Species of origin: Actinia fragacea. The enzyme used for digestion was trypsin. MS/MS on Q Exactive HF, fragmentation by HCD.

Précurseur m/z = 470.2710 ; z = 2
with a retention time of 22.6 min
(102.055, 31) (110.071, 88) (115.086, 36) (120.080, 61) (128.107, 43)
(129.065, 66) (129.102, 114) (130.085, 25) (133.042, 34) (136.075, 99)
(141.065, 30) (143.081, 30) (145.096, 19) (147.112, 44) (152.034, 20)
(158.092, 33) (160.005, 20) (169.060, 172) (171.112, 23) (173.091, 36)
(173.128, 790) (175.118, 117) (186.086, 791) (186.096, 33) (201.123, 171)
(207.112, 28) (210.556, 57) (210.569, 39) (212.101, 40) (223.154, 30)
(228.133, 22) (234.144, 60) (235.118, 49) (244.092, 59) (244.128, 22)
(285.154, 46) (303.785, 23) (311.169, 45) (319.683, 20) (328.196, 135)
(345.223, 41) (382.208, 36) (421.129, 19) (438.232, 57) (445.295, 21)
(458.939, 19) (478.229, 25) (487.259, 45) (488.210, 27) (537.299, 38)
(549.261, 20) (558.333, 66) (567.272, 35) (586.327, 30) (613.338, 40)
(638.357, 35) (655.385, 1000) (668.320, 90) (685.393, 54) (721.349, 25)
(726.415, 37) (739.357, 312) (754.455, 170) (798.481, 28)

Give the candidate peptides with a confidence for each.
GQVPNVAVR
Confidence in the match: firm

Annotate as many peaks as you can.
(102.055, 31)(n/a) (110.071, 88)(n/a) (115.086, 36)(n/a) (120.080, 61)(n/a) (128.107, 43)(n/a)
(129.065, 66)(n/a) (129.102, 114)(n/a) (130.085, 25)(n/a) (133.042, 34)(n/a) (136.075, 99)(n/a)
(141.065, 30)(n/a) (143.081, 30)(n/a) (145.096, 19)(n/a) (147.112, 44)(n/a) (152.034, 20)(n/a)
(158.092, 33)(a2) (160.005, 20)(n/a) (169.060, 172)(b2-17) (171.112, 23)(internal VA) (173.091, 36)(n/a)
(173.128, 790)(n/a) (175.118, 117)(y1) (186.086, 791)(b2) (186.096, 33)(n/a) (201.123, 171)(n/a)
(207.112, 28)(n/a) (210.556, 57)(n/a) (210.569, 39)(n/a) (212.101, 40)(internal PN) (223.154, 30)(n/a)
(228.133, 22)(internal QV) (234.144, 60)(n/a) (235.118, 49)(n/a) (244.092, 59)(n/a) (244.128, 22)(n/a)
(285.154, 46)(b3) (303.785, 23)(n/a) (311.169, 45)(internal VPN) (319.683, 20)(y6-17^2+) (328.196, 135)(y6^2+)
(345.223, 41)(y3) (382.208, 36)(b4) (421.129, 19)(n/a) (438.232, 57)(n/a) (445.295, 21)(n/a)
(458.939, 19)(n/a) (478.229, 25)(n/a) (487.259, 45)(n/a) (488.210, 27)(n/a) (537.299, 38)(n/a)
(549.261, 20)(n/a) (558.333, 66)(y5) (567.272, 35)(n/a) (586.327, 30)(n/a) (613.338, 40)(n/a)
(638.357, 35)(y6-17) (655.385, 1000)(y6) (668.320, 90)(n/a) (685.393, 54)(n/a) (721.349, 25)(n/a)
(726.415, 37)(n/a) (739.357, 312)(n/a) (754.455, 170)(y7) (798.481, 28)(n/a)

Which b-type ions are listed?
b2, b3 and b4.

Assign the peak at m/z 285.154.
For m/z 285.154, the assignment is b3: the first 3 residues (GQV), charge 1+.

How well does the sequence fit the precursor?
Error -2.5 ppm vs. calculated m/z 470.2722.

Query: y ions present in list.
y1, y3, y5, y6 and y7.